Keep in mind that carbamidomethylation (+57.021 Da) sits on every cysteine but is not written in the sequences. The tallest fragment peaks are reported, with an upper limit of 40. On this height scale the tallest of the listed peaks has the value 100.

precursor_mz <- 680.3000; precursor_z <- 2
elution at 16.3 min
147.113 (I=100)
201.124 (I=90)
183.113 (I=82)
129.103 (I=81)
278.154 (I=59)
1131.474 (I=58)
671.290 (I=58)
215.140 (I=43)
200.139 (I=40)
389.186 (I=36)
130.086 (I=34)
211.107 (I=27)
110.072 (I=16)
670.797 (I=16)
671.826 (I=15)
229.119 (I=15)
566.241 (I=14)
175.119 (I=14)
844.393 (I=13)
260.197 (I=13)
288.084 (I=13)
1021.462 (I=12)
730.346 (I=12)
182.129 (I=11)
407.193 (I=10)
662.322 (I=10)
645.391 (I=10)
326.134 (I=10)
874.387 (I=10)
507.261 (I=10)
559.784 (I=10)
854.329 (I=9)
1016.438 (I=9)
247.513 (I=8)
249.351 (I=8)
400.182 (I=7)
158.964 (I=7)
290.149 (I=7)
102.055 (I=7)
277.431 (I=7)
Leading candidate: Q(deam)VDGDNSHVEMK
Confidence in the match: 0.90
Alternative assignments: QVDGDNSHVEMK at M+1 0.05
Mods: deamidation on Q1
Chemical formula: C54H86N16O23S
Theoretical neutral mass: 1358.5772 Da
Share of listed intensity explained: 66%
Species: Homo sapiens
Precursor neutral mass: 1358.585 Da
Peak assignments (top candidate): 102.055 a1 | 110.072 imm(H) | 129.103 y1-H2O | 130.086 y1-NH3 | 147.113 y1 | 201.124 a2 | 211.107 b2-H2O | 229.119 b2 | 278.154 y2 | 288.084 internal-DGD | 326.134 b3-H2O | 389.186 y3-H2O | 407.193 y3 | 566.241 y10++ | 671.290 parent-H2O++ | 730.346 y6 | 844.393 y7 | 854.329 b8 | 1016.438 y9 | 1131.474 y10

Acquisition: This sample is of Homo sapiens origin. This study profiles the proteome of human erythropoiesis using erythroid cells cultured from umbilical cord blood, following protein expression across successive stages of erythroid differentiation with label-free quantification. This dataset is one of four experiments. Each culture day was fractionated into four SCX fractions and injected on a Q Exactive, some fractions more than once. Recorded for this sample: material: erythroid cells differentiated from umbilical cord blood; fraction: SCX fraction 2; method: label-free, Q Exactive. Proteins were subjected to digestion with trypsin. Dissociation method: HCD.